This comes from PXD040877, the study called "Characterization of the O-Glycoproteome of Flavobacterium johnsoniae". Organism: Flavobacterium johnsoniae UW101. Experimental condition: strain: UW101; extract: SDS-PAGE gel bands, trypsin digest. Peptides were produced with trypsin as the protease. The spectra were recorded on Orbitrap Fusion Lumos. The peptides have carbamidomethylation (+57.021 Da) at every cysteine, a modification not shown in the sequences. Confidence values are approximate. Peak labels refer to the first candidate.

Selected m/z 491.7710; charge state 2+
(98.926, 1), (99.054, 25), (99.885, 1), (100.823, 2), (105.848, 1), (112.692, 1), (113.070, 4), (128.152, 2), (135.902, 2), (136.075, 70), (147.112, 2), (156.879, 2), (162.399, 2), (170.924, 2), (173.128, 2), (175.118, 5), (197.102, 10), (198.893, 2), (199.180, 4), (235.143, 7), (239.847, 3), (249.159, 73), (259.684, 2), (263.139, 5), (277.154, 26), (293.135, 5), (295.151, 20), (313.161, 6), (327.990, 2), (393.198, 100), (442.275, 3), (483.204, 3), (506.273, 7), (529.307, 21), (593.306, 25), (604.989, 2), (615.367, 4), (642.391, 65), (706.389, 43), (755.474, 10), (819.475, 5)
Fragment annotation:
249.159 a2
136.075 Y immonium
642.391 y6-CH4SO
706.389 y6
277.154 b2
593.306 y5
529.307 y5-CH4SO
755.474 y7-CH4SO
506.273 y4
175.118 y1
819.475 y7
442.275 y4-CH4SO
Peptide candidates: {"YLLSAM(ox)LR": "very high, 99%"}
Mods: oxidation on M6; Precursor error: -4.4 ppm; Source protein: SusC-like TonB-dependent receptor (Fjoh_2431, A5FH56); Precursor neutral mass: 981.527 Da; Residues whose order the peaks leave open: A5-L7